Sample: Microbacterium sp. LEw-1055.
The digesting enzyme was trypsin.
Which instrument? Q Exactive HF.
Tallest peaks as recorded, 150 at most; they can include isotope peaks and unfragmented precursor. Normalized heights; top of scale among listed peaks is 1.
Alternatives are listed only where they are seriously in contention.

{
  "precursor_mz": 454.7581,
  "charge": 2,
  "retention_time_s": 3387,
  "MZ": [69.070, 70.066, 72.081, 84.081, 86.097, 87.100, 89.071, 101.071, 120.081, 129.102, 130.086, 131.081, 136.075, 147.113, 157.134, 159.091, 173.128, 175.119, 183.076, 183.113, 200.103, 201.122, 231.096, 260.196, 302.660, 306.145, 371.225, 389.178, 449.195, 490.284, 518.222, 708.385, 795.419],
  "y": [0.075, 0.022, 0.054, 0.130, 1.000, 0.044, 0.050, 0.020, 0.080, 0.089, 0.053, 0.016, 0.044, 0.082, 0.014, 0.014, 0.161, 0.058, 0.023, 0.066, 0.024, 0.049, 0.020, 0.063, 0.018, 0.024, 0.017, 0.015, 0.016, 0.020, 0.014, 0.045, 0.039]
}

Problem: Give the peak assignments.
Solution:
86.097: imm L/I
173.128: a2
84.081: imm K-NH3
129.102: y1-H2O
147.113: y1
120.081: imm F
183.113: b2-H2O
260.196: y2
130.086: y1-NH3
201.122: b2
708.385: y6
87.100: imm L/I 13C
795.419: y7
306.145: internal SAF
490.284: y4
231.096: internal TE
371.225: y3-H2O

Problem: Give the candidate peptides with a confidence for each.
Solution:
* ISAFTEIK (confidence 99%)

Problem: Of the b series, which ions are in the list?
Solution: b2.

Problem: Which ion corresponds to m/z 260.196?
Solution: m/z 260.196 corresponds to y2, i.e. the last 2 residues (IK), charge 1+.

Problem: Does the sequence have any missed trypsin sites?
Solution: No site was missed.